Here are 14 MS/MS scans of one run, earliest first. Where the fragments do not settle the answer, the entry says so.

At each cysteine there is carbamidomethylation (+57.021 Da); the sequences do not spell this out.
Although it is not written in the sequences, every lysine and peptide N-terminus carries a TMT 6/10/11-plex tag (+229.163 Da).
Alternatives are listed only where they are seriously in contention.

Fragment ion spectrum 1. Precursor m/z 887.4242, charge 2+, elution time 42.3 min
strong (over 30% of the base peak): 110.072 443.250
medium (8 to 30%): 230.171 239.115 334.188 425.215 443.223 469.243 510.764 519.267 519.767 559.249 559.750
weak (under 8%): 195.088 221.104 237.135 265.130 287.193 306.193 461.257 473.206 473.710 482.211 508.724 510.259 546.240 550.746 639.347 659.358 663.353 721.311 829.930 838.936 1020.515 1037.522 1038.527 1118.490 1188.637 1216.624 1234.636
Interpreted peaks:
* 443.223 = y4
* 639.347 = y6
* 287.193 = b1
* 461.257 = b3
* 659.358 = b5
* 482.211 = b7++
* 425.215 = y4-H2O
* 443.250 = b3-H2O
* 473.206 = b7-H2O++
* 508.724 = b8-H2O++
* 1037.522 = b9-H3PO4
* 519.267 = b9-H3PO4++
* 559.249 = b9-H2O++
* 221.104 = internal TH-H2O
* 237.135 = internal VH
* 239.115 = internal TH
* 334.188 = internal PVH
* 110.072 = imm(H)
* 230.171 = whole tag
* 473.710 = b7-H2O++ iso1
* 519.767 = b9-H3PO4++ iso1
* 559.750 = b9-H2O++ iso1
* 1038.527 = b9-H3PO4 iso1
Proposed peptide: GSSPTHS(+79.97)ATPVHTSV
Estimated confidence: 50%
Lower-ranked matches: GSSPTHSAT(+79.97)PVHTSV (35%); none of these (15%)
The peaks do not settle the modification site.

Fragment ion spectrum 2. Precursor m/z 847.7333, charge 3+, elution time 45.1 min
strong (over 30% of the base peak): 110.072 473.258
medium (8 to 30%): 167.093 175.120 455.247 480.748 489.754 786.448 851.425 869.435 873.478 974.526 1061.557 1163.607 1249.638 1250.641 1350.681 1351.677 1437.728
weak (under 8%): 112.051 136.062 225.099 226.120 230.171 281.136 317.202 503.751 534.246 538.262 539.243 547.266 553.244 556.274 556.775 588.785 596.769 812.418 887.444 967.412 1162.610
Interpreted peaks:
* 175.120 = y1
* 786.448 = y7
* 873.478 = y8
* 974.526 = y9
* 1061.557 = y10
* 1162.610 = y11
* 1249.638 = y12
* 1350.681 = y13
* 1437.728 = y14
* 317.202 = b1
* 967.412 = b9
* 473.258 = b3-H3PO4
* 812.418 = b8-H3PO4
* 869.435 = b9-H3PO4
* 503.751 = b10-H3PO4++
* 547.266 = b11-H3PO4++
* 225.099 = internal HS
* 226.120 = internal PGA
* 110.072 = imm(H)
* 230.171 = whole tag
* 1250.641 = y12 iso1
* 1351.677 = y13 iso1
Proposed peptide: SSS(+79.97)PGAGGGHSTSTSTSPATTLQR
Estimated confidence: 85%
Lower-ranked matches: SS(+79.97)SPGAGGGHSTSTSTSPATTLQR (15%)
The peaks do not settle the modification site.
Residues the ladder does not order: S2-G9, P18-Q23

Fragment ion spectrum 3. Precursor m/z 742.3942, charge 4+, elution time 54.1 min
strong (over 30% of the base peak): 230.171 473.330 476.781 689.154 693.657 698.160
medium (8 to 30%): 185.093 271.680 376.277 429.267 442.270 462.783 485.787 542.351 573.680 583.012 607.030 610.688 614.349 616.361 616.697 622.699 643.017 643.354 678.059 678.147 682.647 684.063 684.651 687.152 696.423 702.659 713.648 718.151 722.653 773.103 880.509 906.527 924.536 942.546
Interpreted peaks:
* 376.277 = y1
* 473.330 = y2
* 429.267 = b2
* 614.349 = b4
* 442.270 = b6++
* 542.351 = y3-H3PO4
* 271.680 = y3-H3PO4++
* 924.536 = y7-H3PO4
* 476.781 = b7-H3PO4++
* 230.171 = whole tag
Proposed peptide: AQGQIRS(+79.97)PTKTHTPSPTS(+79.97)PK
Estimated confidence: 40%
Lower-ranked matches: AQGQIRSPTKTHT(+79.97)PSPTS(+79.97)PK (35%); none of these (25%)
The peaks do not settle the modification site.

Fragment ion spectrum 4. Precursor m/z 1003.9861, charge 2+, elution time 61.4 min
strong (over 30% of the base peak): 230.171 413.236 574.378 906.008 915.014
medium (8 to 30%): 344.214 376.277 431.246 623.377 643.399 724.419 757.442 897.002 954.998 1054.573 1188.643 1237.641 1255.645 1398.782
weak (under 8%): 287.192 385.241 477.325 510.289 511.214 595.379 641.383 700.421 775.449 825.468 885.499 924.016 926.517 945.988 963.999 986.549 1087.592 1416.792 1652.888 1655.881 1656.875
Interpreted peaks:
* 376.277 = y1
* 477.325 = y2
* 574.378 = y3
* 287.192 = b1
* 344.214 = b2
* 511.214 = b3
* 643.399 = y4-H3PO4
* 700.421 = y5-H3PO4
* 757.442 = y6-H3PO4
* 885.499 = y7-H3PO4
* 986.549 = y8-H3PO4
* 1087.592 = y9-H3PO4
* 1188.643 = y10-H3PO4
* 1398.782 = y12-H3PO4
* 413.236 = b3-H3PO4
* 510.289 = b4-H3PO4
* 623.377 = b5-H3PO4
* 724.419 = b6-H3PO4
* 825.468 = b7-H3PO4
* 926.517 = b8-H3PO4
* 1054.573 = b9-H3PO4
* 954.998 = prec-H3PO4++
* 230.171 = whole tag
Proposed peptide: GGS(+79.97)PLTTTQGGS(+79.97)PTK
Estimated confidence: 99%
Lower-ranked matches: none close
Residues the ladder does not order: P4-S12

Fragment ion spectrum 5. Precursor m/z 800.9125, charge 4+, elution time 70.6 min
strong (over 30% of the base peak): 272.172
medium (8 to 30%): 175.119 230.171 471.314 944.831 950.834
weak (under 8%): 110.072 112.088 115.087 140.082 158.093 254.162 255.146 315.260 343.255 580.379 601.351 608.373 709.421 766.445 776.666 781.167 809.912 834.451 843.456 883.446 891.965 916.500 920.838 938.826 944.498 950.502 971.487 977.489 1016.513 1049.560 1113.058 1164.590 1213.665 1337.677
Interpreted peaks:
* 175.119 = y1
* 272.172 = y2
* 343.255 = b1
* 471.314 = b2
* 608.373 = b3
* 709.421 = b4
* 766.445 = b5
* 1049.560 = b8
* 1164.590 = b9
* 158.093 = y1-NH3
* 254.162 = y2-H2O
* 255.146 = y2-NH3
* 809.912 = b14-H3PO4++
* 315.260 = a1
* 580.379 = a3
* 601.351 = internal QKD
* 110.072 = imm(H)
* 112.088 = imm(R-NH3)
* 230.171 = whole tag
Proposed peptide: LQHTGPADDGATRS(+79.97)PSIDSIQKDPR
Estimated confidence: 75%
Lower-ranked matches: LQHTGPADDGAT(+79.97)RSPSIDSIQKDPR (10%); none of these (15%)
The peaks do not settle the modification site.

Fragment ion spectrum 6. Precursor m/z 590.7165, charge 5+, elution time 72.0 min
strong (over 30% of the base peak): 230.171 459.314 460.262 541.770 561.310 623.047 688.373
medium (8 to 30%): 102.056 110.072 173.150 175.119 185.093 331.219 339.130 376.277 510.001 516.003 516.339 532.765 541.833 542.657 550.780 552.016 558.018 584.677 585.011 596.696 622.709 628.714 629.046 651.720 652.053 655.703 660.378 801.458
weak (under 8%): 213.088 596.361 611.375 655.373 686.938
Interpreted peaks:
* 376.277 = y1
* 459.314 = y4++
* 542.657 = y8+++
* 331.219 = b1
* 460.262 = b2
* 688.373 = b4
* 801.458 = b5
* 561.310 = a3
* 660.378 = a4
* 102.056 = imm(E)
* 230.171 = whole tag
Proposed peptide: TEEVLSPDGS(+79.97)PSKS(+79.97)PSKK
Estimated confidence: 30%
Lower-ranked matches: TEEVLS(+79.97)PDGSPSKS(+79.97)PSKK (20%); TEEVLS(+79.97)PDGS(+79.97)PSKSPSKK (15%); TEEVLSPDGSPS(+79.97)KS(+79.97)PSKK (10%); none of these (25%)
The peaks do not settle the modification site.

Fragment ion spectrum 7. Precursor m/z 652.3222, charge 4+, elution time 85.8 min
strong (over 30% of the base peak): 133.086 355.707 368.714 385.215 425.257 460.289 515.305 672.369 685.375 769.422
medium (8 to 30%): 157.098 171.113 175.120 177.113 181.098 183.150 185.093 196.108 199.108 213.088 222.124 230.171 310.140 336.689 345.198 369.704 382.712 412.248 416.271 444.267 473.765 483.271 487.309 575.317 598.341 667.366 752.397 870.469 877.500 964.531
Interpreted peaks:
* 175.120 = y1
* 460.289 = y4
* 575.317 = y5
* 672.369 = y6
* 336.689 = y6++
* 769.422 = y7
* 385.215 = y7++
* 870.469 = y8
* 345.198 = b1
* 444.267 = b2
* 515.305 = b3
* 752.397 = y7-NH3
* 598.341 = b4-H2O
* 685.375 = b5-H3PO4
* 416.271 = a2
* 487.309 = a3
* 157.098 = internal SP-CO
* 171.113 = internal VA
* 181.098 = internal PT-H2O
* 185.093 = internal SP
* 199.108 = internal PT
* 213.088 = internal PD
* 310.140 = internal PPD
* 230.171 = whole tag
Proposed peptide: DVATS(+79.97)PISPTENNTTPPDALTR
Estimated confidence: 60%
Lower-ranked matches: DVAT(+79.97)SPISPTENNTTPPDALTR (15%); DVATSPIS(+79.97)PTENNTTPPDALTR (10%); none of these (15%)
The peaks do not settle the modification site.

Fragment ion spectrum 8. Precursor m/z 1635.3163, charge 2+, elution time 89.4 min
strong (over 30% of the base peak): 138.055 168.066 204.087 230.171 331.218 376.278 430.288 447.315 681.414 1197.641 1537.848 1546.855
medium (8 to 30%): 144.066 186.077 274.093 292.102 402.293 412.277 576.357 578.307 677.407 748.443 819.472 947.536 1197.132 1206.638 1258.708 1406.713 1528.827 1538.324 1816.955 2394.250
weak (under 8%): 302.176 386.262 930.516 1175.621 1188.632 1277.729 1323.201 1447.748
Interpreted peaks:
* 376.278 = y1
* 447.315 = y2
* 576.357 = y3
* 677.407 = y4
* 748.443 = y5
* 819.472 = y6
* 947.536 = y7
* 331.218 = b1
* 430.288 = b2
* 930.516 = y7-NH3
* 1197.132 = y22-H3PO4++
* 412.277 = b2-H2O
* 681.414 = b5-H3PO4
* 402.293 = a2
* 230.171 = whole tag
Proposed peptide: TVPAT(+79.97)PPRTGSPLTVAT(+79.97)GNDQAATEAK
Estimated confidence: 40%
Lower-ranked matches: TVPAT(+79.97)PPRTGSPLT(+79.97)VATGNDQAATEAK (30%); TVPAT(+79.97)PPRTGS(+79.97)PLTVATGNDQAATEAK (10%); none of these (20%)
The peaks do not settle the modification site.

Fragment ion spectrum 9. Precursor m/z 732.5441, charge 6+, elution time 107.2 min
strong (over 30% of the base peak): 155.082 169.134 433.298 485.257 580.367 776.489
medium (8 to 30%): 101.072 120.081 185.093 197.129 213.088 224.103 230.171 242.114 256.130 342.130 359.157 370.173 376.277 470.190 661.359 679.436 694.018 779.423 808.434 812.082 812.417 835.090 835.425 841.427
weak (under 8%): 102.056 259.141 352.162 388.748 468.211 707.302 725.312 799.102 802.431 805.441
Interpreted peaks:
* 376.277 = y1
* 433.298 = y2
* 580.367 = y3
* 679.436 = y4
* 776.489 = y5
* 388.748 = y5++
* 694.018 = b14+++
* 812.082 = b18+++
* 485.257 = b3-H3PO4
* 155.082 = internal PG
* 169.134 = internal PV-CO
* 185.093 = internal SP
* 197.129 = internal PV
* 213.088 = internal PD
* 224.103 = internal GSP-H2O
* 242.114 = internal GSP
* 256.130 = internal PGT
* 342.130 = internal PDE
* 370.173 = internal PGSQ
* 468.211 = internal PGTPD
* 470.190 = internal PDEQ
* 101.072 = imm(Q)
* 102.056 = imm(E)
* 120.081 = imm(F)
* 230.171 = whole tag
* 812.417 = b18+++ iso1
Proposed peptide: EGS(+79.97)PLKEESLAREDSPLGSPGSQPGTPDEQPVFGK
Estimated confidence: 45%
Lower-ranked matches: none of these (55%)

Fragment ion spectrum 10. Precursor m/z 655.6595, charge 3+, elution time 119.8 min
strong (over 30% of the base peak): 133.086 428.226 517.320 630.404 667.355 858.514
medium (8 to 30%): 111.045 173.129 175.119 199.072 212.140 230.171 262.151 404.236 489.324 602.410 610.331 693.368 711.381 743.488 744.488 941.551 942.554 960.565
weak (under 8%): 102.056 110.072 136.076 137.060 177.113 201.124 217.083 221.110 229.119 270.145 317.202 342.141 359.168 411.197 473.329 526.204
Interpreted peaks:
* 175.119 = y1
* 262.151 = y2
* 526.204 = y4
* 317.202 = b1
* 404.236 = b2
* 517.320 = b3
* 630.404 = b4
* 743.488 = b5
* 858.514 = b6
* 428.226 = y4-H3PO4
* 941.551 = b7-H2O
* 489.324 = a3
* 602.410 = a4
* 173.129 = internal SL-CO
* 199.072 = internal DT-H2O
* 201.124 = internal SL
* 217.083 = internal DT
* 229.119 = internal LD
* 230.171 = whole tag
Proposed peptide: SSLLLDTVTS(+79.97)IPS(+79.97)SR
Estimated confidence: 35%
Lower-ranked matches: SSLLLDTVT(+79.97)SIPS(+79.97)SR (30%); SSLLLDT(+79.97)VTSIPS(+79.97)SR (20%)
The peaks do not settle the modification site.

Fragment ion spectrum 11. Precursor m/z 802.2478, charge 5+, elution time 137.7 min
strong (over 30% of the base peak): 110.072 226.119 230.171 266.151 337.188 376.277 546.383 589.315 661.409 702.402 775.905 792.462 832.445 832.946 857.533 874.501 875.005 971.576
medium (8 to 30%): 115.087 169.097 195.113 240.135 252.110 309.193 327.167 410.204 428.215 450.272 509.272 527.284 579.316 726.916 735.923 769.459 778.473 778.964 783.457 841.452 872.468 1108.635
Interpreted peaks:
* 376.277 = y1
* 546.383 = y3
* 661.409 = y4
* 857.533 = y6
* 971.576 = y7
* 1108.635 = y8
* 874.501 = y14++
* 589.315 = b4
* 702.402 = b5
* 841.452 = b12++
* 872.468 = b7-H3PO4
* 735.923 = b11-H3PO4++
* 775.905 = b11-H2O++
* 792.462 = b12-H3PO4++
* 832.445 = b12-H2O++
* 832.946 = b12-NH3++
* 169.097 = internal PA
* 195.113 = internal PP
* 226.119 = internal PQ
* 240.135 = internal PAA
* 252.110 = internal HN
* 266.151 = internal PPA
* 327.167 = internal PQT
* 337.188 = internal PPAA
* 428.215 = internal PQTT
* 450.272 = internal PPAAL
* 527.284 = internal PQTTV
* 579.316 = internal PPAALE
* 110.072 = imm(H)
* 230.171 = whole tag
* 875.005 = y14++ iso1
Proposed peptide: NSSAITS(+79.97)PKGSLPPAALEPQTTVIHNPVDGIK
Estimated confidence: 65%
Lower-ranked matches: NSSAIT(+79.97)SPKGSLPPAALEPQTTVIHNPVDGIK (20%); none of these (15%)
The peaks do not settle the modification site.

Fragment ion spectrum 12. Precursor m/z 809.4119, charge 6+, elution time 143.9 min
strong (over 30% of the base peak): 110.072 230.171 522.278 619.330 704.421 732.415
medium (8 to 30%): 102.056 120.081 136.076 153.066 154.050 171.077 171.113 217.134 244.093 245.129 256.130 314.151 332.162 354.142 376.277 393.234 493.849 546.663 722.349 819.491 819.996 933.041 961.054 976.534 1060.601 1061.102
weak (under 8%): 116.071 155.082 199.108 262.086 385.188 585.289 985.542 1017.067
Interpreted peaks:
* 376.277 = y1
* 493.849 = y4++
* 393.234 = b1
* 522.278 = b2
* 619.330 = b3
* 732.415 = b4
* 976.534 = b6
* 819.491 = y10-H3PO4++
* 961.054 = y13-H3PO4++
* 1060.601 = y15-H3PO4++
* 704.421 = a4
* 155.082 = internal GP
* 171.113 = internal GI
* 199.108 = internal TP
* 217.134 = internal PF-CO
* 244.093 = internal NE
* 245.129 = internal PF
* 256.130 = internal PTG
* 262.086 = internal M(+15.99)N
* 314.151 = internal PFS-H2O
* 332.162 = internal PFS
* 354.142 = internal TDH
* 585.289 = internal PTGITD
* 102.056 = imm(E)
* 110.072 = imm(H)
* 120.081 = imm(F)
* 136.076 = imm(Y)
* 230.171 = whole tag
* 819.996 = y10-H3PO4++ iso1
* 1061.102 = y15-H3PO4++ iso1
Proposed peptide: YEPIPFSASM(+15.99)NESTPTGITDHIAQGPEPNLEES(+79.97)PKRK
Estimated confidence: 90%
Lower-ranked matches: none close
Residues the ladder does not order: P5-F6, S7-S33, P34-R36

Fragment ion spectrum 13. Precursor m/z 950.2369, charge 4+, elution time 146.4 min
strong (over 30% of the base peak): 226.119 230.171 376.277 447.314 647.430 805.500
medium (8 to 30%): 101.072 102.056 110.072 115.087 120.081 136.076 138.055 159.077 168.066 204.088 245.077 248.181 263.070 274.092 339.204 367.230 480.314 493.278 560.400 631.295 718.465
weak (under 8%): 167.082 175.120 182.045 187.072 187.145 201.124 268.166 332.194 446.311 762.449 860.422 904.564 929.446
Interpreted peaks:
* 376.277 = y1
* 447.314 = y2
* 560.400 = y3
* 647.430 = y4
* 718.465 = y5
* 805.500 = y6
* 904.564 = y7
* 367.230 = b1
* 480.314 = b2
* 860.422 = b5
* 332.194 = b4-H3PO4++
* 762.449 = b5-H3PO4
* 929.446 = b6-H2O
* 631.295 = b10-H2O++
* 159.077 = internal TG
* 187.072 = internal AD
* 201.124 = internal SI
* 226.119 = internal PQ
* 245.077 = internal DE
* 263.070 = internal DM(+15.99)
* 339.204 = internal PQL
* 101.072 = imm(Q)
* 102.056 = imm(E)
* 110.072 = imm(H)
* 230.171 = whole tag
Proposed peptide: HLS(+79.97)NVSSTGSIDM(+15.99)VDSPQLATLADEVSASLAK
Estimated confidence: 80%
Lower-ranked matches: none of these (20%)

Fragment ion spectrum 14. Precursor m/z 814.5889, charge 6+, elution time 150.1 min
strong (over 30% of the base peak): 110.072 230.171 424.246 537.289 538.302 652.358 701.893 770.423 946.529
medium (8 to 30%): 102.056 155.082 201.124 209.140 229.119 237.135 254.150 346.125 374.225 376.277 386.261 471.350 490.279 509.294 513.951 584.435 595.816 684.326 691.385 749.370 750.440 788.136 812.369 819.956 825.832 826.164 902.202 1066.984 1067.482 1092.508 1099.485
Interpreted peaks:
* 376.277 = y1
* 691.385 = y4
* 424.246 = y5++
* 538.302 = y7++
* 595.816 = y8++
* 652.358 = y9++
* 701.893 = y10++
* 770.423 = y11++
* 513.951 = y11+++
* 819.956 = y12++
* 946.529 = y15++
* 750.440 = y16+++
* 788.136 = y17+++
* 825.832 = y18+++
* 374.225 = b2
* 537.289 = b3
* 684.326 = b4
* 749.370 = b5-CH4SO
* 1092.508 = b8-CH4SO
* 812.369 = b12-H3PO4++
* 509.294 = a3
* 155.082 = internal PG
* 201.124 = internal EV-CO
* 209.140 = internal VH-CO
* 229.119 = internal EV
* 237.135 = internal VH
* 254.150 = internal PGV
* 346.125 = internal TED
* 471.350 = internal LK
* 490.279 = internal PGVVH
* 584.435 = internal ILK
* 102.056 = imm(E)
* 110.072 = imm(H)
* 230.171 = whole tag
* 826.164 = y18+++ iso1
Proposed peptide: GSYM(+15.99)EVEDNRS(+79.97)QVETEDLILKPGVVHVIDIDRGEEK
Estimated confidence: 75%
Lower-ranked matches: GSYM(+15.99)EVEDNRSQVET(+79.97)EDLILKPGVVHVIDIDRGEEK (10%)
The peaks do not settle the modification site.

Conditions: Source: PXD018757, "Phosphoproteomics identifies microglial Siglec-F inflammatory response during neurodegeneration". The analysed material came from Mus musculus. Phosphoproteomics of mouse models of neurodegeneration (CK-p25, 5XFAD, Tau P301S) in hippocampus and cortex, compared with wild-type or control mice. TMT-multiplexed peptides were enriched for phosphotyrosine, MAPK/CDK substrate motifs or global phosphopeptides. The sample: method: TMT labelled, phosphopeptide enrichment, LC-MS/MS. Peptides were generated by digestion with trypsin. The fragments were produced by HCD.